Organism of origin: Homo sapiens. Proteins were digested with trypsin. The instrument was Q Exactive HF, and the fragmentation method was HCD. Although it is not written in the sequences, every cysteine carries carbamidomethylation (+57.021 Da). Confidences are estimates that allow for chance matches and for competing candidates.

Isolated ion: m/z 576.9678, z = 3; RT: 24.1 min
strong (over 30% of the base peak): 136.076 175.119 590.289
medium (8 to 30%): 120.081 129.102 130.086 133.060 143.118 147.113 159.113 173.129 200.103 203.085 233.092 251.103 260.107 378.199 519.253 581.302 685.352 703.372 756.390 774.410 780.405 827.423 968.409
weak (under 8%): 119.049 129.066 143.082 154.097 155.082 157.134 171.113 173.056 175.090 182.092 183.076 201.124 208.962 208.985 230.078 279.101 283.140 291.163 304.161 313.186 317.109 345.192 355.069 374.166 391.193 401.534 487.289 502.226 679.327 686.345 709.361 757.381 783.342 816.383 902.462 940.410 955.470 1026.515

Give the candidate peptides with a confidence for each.
KAQDLEAAQALAQSER 0.99

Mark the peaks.
175.119 is y1, 304.161 is y2, 313.186 is QAL internal, 374.166 is y3-NH3, 391.193 is y3, 502.226 is y4-NH3, 519.253 is y4, 590.289 is y5, 685.352 is b6, 686.345 is y6-NH3, 703.372 is y6, 756.390 is b7, 757.381 is y7-NH3, 774.410 is y7, 827.423 is b8, 902.462 is y8, 1026.515 is b10

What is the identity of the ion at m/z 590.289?
The annotation at m/z 590.289 is y5, which stands for the last 5 residues (AQSER), charge 1+.

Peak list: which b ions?
b6, b7, b8 and b10.

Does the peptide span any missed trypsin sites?
1, on the C-terminal side of K1.